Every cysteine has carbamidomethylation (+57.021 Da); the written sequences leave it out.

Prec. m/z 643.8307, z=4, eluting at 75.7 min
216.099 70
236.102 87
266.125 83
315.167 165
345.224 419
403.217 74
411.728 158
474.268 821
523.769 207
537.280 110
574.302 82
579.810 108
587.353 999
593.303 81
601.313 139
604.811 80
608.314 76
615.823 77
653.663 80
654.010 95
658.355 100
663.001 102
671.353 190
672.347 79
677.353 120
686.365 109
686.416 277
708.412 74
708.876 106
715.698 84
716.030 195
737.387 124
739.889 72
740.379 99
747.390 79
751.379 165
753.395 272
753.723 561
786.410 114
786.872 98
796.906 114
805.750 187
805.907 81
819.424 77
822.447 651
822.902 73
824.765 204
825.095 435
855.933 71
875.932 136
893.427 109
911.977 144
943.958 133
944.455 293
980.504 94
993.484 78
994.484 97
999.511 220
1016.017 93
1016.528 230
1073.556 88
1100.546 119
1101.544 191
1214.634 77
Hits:
* TGGVLDAHLVMHQLT(-h2o)CNGVLEGIR, 35%
Neutral mass: 2571.294 Da
Identified fragments:
mz,ion
345.224,y3 +GIR
474.268,y4 +E
587.353,y5 +L
686.416,y6 +V
1100.546,y10
671.353,y12(2+) +QL
739.889,y13(2+) +H
537.280,y14(3+) +M
653.663,y17(3+) +HLV
677.353,y18(3+) +A
715.698,y19(3+) +D
753.395,y20(3+) +L
786.410,y21(3+) +V
216.099,b3 +TGG
315.167,b4 +V
751.379,b8
943.958,b18(2+)
993.484,b19(2+) +V
999.511,y9-H2O
266.125,HQ internal
716.030,y19(3+) isotope
753.723,y20(3+) isotope
944.455,b18(2+) isotope

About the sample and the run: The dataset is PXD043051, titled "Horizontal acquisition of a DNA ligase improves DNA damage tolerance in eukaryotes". Sample species: Adineta vaga. Experimental condition: material: whole animal soluble protein extract. The proteins underwent trypsin digestion. Measurements were performed with timsTOF Pro as the instrument.